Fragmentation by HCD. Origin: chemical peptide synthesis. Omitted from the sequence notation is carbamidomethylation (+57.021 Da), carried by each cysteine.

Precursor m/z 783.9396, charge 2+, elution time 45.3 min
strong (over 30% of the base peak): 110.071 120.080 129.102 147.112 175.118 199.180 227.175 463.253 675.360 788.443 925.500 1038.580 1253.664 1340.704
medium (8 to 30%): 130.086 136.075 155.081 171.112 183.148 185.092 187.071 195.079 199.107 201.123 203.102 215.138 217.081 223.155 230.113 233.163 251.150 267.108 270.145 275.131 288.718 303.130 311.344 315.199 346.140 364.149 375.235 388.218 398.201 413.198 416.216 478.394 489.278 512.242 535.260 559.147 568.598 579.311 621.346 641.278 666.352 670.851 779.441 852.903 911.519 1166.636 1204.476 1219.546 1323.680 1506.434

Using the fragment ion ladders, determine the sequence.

The precursor m/z of 783.9396 at charge 2+ translates to a neutral mass of 1565.865 Da.

y series | from C-terminus | start H2O + H+ (19.018):
y1 175.118: +156.100 = R
y3 375.235: +200.117 = a gap consistent with L/I + S, or T + V
y4 489.278: +114.043 = N
y5 675.360: +186.082 = W
y6 788.443: +113.083 = L/I
y7 925.500: +137.057 = H
y8 1038.580: +113.080 = L/I
y(n) 1166.636: +128.056 = a gap consistent with Q, or A + G
y(n) 1253.664: +87.028 = S
y(n) 1340.704: +87.040 = S
The gap from the last y ion to the whole peptide (MH+) is 226.17, which corresponds to a gap consistent with L/I + L/I

b ions, from the N-terminus, starting at a proton (1.007):
b2 227.175: +226.168 = a gap consistent with L/I + L/I
b(n) 779.441: +552.266 = an open gap

Together the steps give (226.168 Da)SS(128.056 Da)LHLWN(200.117 Da)R, with each open stretch written as its mass. Read L as L or I.

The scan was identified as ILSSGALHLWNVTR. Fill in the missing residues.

226.168: IL, 226.168 by calculation
128.056: GA, 128.059 by calculation
200.117: VT, 200.116 by calculation
Its calculated mass is 1565.868 Da, and the precursor gives 1565.865.

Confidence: 99%
Peak assignments: y_1 175.118; y_3 375.235; y_4 489.278; y_5 675.360; y_6 788.443; y_7 925.500; y_7^2 463.253; y_8 1038.580; y_10 1166.636; y_11 1253.664; y_12 1340.704; y_12^2 670.851; b_2 227.175; b_8 779.441; y_12-17 1323.680; a_2 199.180; int. LS 201.123; int. LH-28 223.155; int. LH 251.150; int. SSGA 303.130; imm(H) 110.071